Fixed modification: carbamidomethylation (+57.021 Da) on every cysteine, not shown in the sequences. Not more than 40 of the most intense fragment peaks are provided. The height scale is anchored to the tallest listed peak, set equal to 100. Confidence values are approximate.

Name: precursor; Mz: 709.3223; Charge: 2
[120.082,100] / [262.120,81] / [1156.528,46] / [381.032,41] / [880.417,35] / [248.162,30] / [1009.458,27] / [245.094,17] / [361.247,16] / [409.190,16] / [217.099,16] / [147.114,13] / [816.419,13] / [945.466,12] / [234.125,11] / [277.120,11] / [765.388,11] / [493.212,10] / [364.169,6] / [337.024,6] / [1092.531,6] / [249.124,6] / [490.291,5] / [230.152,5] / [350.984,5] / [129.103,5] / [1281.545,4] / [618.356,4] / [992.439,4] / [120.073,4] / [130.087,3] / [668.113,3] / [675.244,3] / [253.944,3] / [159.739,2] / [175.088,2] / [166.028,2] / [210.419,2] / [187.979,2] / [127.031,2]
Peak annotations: [(147.114, "y1+"), (248.162, "y2+"), (361.247, "y3+"), (490.291, "y4+"), (618.356, "y5+"), (765.388, "y6+"), (880.417, "y7+"), (1009.458, "y8+"), (1156.528, "y9+"), (262.120, "b2+"), (409.190, "b3+"), (129.103, "y1-H2O+"), (130.087, "y1-NH3+"), (230.152, "y2-H2O+"), (816.419, "y7-CH4SO+"), (945.466, "y8-CH4SO+"), (992.439, "y8-NH3+"), (1092.531, "y9-CH4SO+"), (245.094, "b2-NH3+"), (234.125, "a2+"), (249.124, "FE-CO internal"), (277.120, "FE internal"), (120.082, "immonium F")]
What it could be: {"FNFEDM[Oxidation]QEITK": 0.99}
PTMs: oxidation on M6; Molecular formula: C62H92N14O22S; Calculated mass: 1416.6231 Da; Precursor mass error: +4.9 ppm; Share of listed intensity explained: 81%; Species: Homo sapiens; Measured neutral mass: 1416.630 Da

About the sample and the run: The sample derives from Homo sapiens. Fragmentation: HCD.